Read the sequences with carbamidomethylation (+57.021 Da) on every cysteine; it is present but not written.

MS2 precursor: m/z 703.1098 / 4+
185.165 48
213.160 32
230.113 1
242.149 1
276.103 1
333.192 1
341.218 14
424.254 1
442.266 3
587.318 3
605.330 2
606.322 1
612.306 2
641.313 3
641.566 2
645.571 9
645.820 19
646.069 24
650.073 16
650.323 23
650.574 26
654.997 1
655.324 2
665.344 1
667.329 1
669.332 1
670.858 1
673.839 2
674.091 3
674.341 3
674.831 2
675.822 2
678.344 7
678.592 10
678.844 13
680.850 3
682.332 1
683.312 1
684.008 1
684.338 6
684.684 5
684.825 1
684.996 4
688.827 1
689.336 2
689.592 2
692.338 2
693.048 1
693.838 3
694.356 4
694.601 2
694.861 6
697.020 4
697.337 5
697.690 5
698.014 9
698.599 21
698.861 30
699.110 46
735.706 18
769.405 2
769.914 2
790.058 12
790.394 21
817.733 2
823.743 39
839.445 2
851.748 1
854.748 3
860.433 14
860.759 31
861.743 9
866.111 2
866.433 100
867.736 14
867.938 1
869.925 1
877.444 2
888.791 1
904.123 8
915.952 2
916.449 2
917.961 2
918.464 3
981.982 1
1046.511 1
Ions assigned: y2 = 333.192, y15^2 = 917.961, y15^3 = 612.306, y16^2 = 981.982, y16^3 = 654.997, y17^2 = 1046.511, y17^3 = 698.014, y18^3 = 735.706, y19^3 = 790.058, y20^3 = 823.743, y21^3 = 866.433, y21^4 = 650.073, y22^3 = 904.123, y22^4 = 678.344, b2 = 213.160, b3 = 341.218, b4 = 442.266, b5 = 605.330, b4-H2O = 424.254, b5-H2O = 587.318, a2 = 185.165, precursor-NH3^4 = 698.861, int. QT = 230.113, int. IQ = 242.149, y21^4+i = 650.323, y21^4+2i = 650.574, y22^4+i = 678.592, y22^4+2i = 678.844, precursor-NH3^4+i = 699.110, y19^3+i = 790.394, y15^2+i = 918.464
Match: VIQTYLEQTGSNHRCPTLQHIWK
Conf.: 90%
PTMs: only the fixed ones; Calculated mass: 2808.4130 Da; Precursor mass error: -1.0 ppm; Residues whose order the peaks leave open: T9-I21, W22-K23

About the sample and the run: The sample: run type: standard. Ions fragmented via HCD. Sample: chemically synthesised peptides.